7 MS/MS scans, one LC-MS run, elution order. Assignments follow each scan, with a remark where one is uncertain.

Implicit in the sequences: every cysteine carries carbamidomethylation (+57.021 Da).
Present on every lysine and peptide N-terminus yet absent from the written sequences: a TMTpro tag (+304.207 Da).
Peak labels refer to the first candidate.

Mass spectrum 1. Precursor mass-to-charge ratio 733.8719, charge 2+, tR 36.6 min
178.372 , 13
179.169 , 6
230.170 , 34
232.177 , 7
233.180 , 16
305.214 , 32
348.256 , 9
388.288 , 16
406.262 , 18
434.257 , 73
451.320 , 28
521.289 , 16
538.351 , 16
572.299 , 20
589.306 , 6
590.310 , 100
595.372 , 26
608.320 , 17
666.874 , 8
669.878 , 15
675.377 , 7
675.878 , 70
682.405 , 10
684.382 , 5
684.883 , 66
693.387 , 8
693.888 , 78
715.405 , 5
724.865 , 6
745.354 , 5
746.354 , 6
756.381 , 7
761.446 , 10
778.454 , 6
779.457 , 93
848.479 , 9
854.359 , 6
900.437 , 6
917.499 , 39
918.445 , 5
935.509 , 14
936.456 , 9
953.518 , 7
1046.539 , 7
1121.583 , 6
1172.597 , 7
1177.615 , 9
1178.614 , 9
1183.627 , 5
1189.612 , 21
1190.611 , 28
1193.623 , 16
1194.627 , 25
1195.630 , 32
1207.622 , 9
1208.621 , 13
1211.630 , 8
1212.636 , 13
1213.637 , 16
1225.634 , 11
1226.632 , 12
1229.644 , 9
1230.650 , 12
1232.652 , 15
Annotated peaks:
ion	m/z
y1	451.320
y2	538.351
y3	595.372
y4	682.405
y5	779.457
b1	434.257
b2	521.289
y5-H2O	761.446
y6-H3PO4	848.479
y7-H3PO4	935.509
b3-H3PO4	590.310
b5-H2O	854.359
b7-H3PO4	918.445
a1	406.262
precursor-H3PO4++	684.883
precursor-H2O++	724.865
cleaved tag	305.214
Potential peptides:
1. ESS(ph)PSGSK (99%)
Calculated monoisotopic mass: 1465.7311 Da
Error: -1.3 ppm
Backbone bonds with an ion: 7 of 7
Protein match: MICOS complex subunit Mic19 (Chchd3, Q9CRB9)
Position in protein: 38-45
Neutral mass: 1465.729 Da
Order taken from the database: none

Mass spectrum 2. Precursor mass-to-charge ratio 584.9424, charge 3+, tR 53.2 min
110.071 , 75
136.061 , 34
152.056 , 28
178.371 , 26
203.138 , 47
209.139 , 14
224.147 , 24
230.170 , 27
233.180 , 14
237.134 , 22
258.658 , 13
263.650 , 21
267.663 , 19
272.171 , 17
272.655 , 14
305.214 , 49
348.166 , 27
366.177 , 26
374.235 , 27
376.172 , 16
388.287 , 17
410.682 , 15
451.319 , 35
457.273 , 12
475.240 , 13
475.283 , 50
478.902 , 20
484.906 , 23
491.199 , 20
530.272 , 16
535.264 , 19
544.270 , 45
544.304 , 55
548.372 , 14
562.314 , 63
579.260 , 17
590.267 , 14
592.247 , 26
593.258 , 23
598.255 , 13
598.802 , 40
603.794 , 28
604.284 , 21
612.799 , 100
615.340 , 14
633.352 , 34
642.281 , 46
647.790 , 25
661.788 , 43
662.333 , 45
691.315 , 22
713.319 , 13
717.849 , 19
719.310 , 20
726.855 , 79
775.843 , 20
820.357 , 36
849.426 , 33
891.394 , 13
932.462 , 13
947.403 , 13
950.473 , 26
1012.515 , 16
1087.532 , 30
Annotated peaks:
ion	m/z
y2	203.138
b6	947.403
b8++	593.258
b9++	661.788
b11++	775.843
b2-H3PO4	475.283
b3-H3PO4	562.314
b3-H2O	642.281
b4-H3PO4	633.352
b4-H2O	713.319
b6-H3PO4	849.426
b7-H3PO4	950.473
b8-H3PO4	1087.532
b8-H3PO4++	544.270
b9-H3PO4++	612.799
b10-H3PO4++	662.333
b11-H3PO4++	726.855
precursor-NH3+++	579.260
int HV-CO	209.139
int HV	237.134
int HVE-H2O	348.166
int HVE	366.177
int THH	376.172
int THHV	475.240
int DTHH	491.199
immonium H	110.071
cleaved tag	305.214
Potential peptides:
1. S(ph)TSATDTHHVELA (95%)
Calculated monoisotopic mass: 1751.8052 Da
Error: +0.1 ppm
Backbone bonds with an ion: 4 of 12
Protein match: Branched-chain alpha-ketoacid dehydrogenase kinase (Bckdk, O55028)
Position in protein: 31-43
Neutral mass: 1751.805 Da
Order taken from the database: S1-D6, T7-H8, V10-E11, L12-A13

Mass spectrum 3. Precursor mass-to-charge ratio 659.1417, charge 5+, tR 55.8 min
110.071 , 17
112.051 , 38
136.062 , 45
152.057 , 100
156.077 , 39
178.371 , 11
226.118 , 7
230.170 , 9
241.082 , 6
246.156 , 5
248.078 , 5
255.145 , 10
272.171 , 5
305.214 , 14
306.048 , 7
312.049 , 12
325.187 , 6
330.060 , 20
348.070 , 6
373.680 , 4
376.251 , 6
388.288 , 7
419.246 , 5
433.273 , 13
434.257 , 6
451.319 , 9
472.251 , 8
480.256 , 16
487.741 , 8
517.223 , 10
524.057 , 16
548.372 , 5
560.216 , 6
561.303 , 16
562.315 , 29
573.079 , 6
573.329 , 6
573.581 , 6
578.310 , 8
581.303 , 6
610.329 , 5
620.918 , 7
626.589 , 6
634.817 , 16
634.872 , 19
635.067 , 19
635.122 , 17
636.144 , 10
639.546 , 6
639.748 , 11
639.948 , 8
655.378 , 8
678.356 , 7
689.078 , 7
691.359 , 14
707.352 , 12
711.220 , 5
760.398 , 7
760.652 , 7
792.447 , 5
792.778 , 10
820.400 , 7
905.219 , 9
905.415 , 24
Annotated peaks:
ion	m/z
y1	156.077
y2	255.145
y4	480.256
y5	581.303
b1	434.257
b3	578.310
b4	707.352
b6-H3PO4	905.415
precursor-H3PO4^5	639.546
immonium H	110.071
cleaved tag	305.214
precursor-H3PO4^5 iso1	639.748
precursor-H3PO4^5 iso2	639.948
Potential peptides:
1. ESGEES(ph)PPKKPGEQTHTPQVH (75%)
2. ESGEESPPKKPGEQT(ph)HTPQVH (10%)
3. anything else (15%)
Protein match: Specifically androgen-regulated gene protein (Sarg, Q8BI29)
Position in protein: 212-232
Neutral mass: 3290.672 Da

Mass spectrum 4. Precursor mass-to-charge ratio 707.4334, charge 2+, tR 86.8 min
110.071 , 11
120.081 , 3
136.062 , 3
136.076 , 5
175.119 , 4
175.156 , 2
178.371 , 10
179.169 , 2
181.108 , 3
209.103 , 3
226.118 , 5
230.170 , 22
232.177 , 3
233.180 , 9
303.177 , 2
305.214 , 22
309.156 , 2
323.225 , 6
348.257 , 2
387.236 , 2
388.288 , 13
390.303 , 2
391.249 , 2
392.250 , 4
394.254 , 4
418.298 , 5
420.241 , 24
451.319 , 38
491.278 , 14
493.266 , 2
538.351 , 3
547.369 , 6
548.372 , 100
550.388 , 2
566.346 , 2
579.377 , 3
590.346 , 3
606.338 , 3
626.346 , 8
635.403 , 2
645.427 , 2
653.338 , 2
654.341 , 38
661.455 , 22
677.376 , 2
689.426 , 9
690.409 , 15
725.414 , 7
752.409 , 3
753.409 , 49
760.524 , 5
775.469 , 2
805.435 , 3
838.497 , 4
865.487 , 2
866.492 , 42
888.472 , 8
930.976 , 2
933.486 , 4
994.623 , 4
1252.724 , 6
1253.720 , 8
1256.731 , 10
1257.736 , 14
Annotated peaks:
ion	m/z
y1	451.319
y2	548.372
y3	661.455
y4	760.524
y6	994.623
b1	420.241
b2	491.278
b3	654.341
b4	753.409
b5	866.492
a1	392.250
a3	626.346
a4	725.414
a5	838.497
immonium Y	136.076
cleaved tag	305.214
Potential peptides:
1. DAYVLPK (99%)
Calculated monoisotopic mass: 1412.8524 Da
Error: -0.1 ppm
Backbone bonds with an ion: 6 of 6
Protein match: Small ribosomal subunit protein eS26 (Rps26, P62855)
Position in protein: 60-66
Neutral mass: 1412.852 Da
Order taken from the database: none

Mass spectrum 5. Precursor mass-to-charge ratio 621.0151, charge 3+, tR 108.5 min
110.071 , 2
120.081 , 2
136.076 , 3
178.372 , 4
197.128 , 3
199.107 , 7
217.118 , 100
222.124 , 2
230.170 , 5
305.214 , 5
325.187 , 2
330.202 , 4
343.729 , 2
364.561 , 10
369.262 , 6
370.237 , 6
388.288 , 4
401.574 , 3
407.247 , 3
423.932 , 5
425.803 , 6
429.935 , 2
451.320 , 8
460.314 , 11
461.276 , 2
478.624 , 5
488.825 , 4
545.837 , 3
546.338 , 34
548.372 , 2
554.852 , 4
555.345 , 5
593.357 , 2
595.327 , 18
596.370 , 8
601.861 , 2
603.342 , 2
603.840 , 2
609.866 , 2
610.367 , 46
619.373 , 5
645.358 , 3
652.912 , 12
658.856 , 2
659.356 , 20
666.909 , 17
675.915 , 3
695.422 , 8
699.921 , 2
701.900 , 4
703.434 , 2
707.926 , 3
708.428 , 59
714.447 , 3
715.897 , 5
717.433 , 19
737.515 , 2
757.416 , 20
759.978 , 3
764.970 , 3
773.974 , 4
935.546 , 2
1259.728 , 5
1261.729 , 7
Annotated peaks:
ion	m/z
y2	217.118
y3	330.202
b1	737.515
b1++	369.262
b2++	425.803
b5++	595.327
b6++	659.356
b7++	715.897
y2-H2O	199.107
b3-H3PO4++	460.314
b4-H3PO4++	488.825
b5-H3PO4++	546.338
b6-H3PO4++	610.367
b7-H3PO4++	666.909
b8-H3PO4++	717.433
b8-H2O++	757.416
b9-H3PO4++	773.974
cleaved tag	305.214
Potential peptides:
1. KLS(ph)GDQITLPT (99%)
Calculated monoisotopic mass: 1860.0255 Da
Error: -1.1 ppm
Backbone bonds with an ion: 7 of 10
Protein match: Receptor-binding cancer antigen expressed on SiSo cells (Ebag9, Q9D0V7)
Position in protein: 34-44
Neutral mass: 1860.023 Da
Order taken from the database: S3-D5, P10-T11

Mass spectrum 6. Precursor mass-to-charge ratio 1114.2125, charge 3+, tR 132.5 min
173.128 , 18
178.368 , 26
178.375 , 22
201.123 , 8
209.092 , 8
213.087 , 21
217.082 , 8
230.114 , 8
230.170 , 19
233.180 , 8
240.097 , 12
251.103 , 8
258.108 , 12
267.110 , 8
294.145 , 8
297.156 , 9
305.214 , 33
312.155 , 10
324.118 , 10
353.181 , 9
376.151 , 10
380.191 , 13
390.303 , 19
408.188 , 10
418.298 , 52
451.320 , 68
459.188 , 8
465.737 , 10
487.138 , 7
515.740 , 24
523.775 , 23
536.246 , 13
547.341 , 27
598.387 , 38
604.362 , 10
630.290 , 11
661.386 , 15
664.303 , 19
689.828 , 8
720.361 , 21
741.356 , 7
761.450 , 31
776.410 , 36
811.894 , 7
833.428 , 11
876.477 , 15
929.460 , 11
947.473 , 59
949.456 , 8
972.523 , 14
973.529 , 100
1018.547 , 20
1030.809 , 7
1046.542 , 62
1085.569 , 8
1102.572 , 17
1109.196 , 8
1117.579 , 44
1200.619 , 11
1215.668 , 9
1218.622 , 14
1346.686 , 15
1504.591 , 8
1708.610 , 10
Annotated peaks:
ion	m/z
y1	451.320
y2	598.387
y3	761.450
y4	876.477
y5	973.529
y6	1102.572
b1	418.298
b2	547.341
b3	604.362
b4	661.386
b5	776.410
b6	833.428
b7	947.473
b8	1046.542
b9	1117.579
b7-H2O	929.460
b10-H3PO4	1200.619
a1	390.303
a8	1018.547
int SL-CO	173.128
int SL	201.123
int PD	213.087
int EQ-CO	230.114
int EQ-H2O	240.097
int EQ	258.108
int PDY	376.151
cleaved tag	305.214
Potential peptides:
1. IEGGN(deam)GNVAT(ph)QQNSLEQLEPDYFK (90%)
Calculated monoisotopic mass: 3339.6157 Da
Error: -0.0 ppm
Backbone bonds with an ion: 15 of 23
Protein match: Receptor-binding cancer antigen expressed on SiSo cells (Ebag9, Q9D0V7)
Position in protein: 73-96
Neutral mass: 3339.616 Da
Order taken from the database: T10-L18

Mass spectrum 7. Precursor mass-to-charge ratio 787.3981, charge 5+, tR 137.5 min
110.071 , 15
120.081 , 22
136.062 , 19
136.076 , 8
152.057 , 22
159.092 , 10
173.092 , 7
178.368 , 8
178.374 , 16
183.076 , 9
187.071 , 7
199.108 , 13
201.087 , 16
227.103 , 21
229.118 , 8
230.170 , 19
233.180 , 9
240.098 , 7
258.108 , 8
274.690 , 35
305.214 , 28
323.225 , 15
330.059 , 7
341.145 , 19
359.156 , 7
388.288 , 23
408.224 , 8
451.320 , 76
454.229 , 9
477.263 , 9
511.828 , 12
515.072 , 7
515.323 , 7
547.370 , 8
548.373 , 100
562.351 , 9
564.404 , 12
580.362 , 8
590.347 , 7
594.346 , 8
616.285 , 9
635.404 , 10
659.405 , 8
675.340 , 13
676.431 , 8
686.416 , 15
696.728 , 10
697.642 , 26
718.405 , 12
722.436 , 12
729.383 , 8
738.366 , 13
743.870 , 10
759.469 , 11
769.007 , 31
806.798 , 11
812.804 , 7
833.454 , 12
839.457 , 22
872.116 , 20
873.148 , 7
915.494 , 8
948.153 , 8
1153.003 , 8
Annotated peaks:
ion	m/z
y1	451.320
y2	548.373
y2++	274.690
y3	635.404
y4	722.436
b2	477.263
b3	590.347
b4++	511.828
a3	562.351
int AEAS	359.156
cleaved tag	305.214
Potential peptides:
1. GDLKSS(ph)KAS(ph)LGS(ph)LEGEVEAEASSPK (25%)
2. GDLKS(ph)S(ph)KAS(ph)LGSLEGEVEAEASSPK (25%)
3. GDLKS(ph)SKAS(ph)LGS(ph)LEGEVEAEASSPK (20%)
4. GDLKS(ph)S(ph)KASLGS(ph)LEGEVEAEASSPK (15%)
5. anything else (15%)
Neutral mass: 3931.954 Da

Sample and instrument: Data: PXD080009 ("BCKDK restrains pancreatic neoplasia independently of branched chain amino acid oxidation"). The origin of the sample is Mus musculus. Recorded for this sample: material: pancreas tissue; extract: phosphopeptide enrichment (Fe-NTA). Peptides were generated by digestion with trypsin. Mass spectrometer: Orbitrap Fusion Lumos. Fragmentation method: HCD.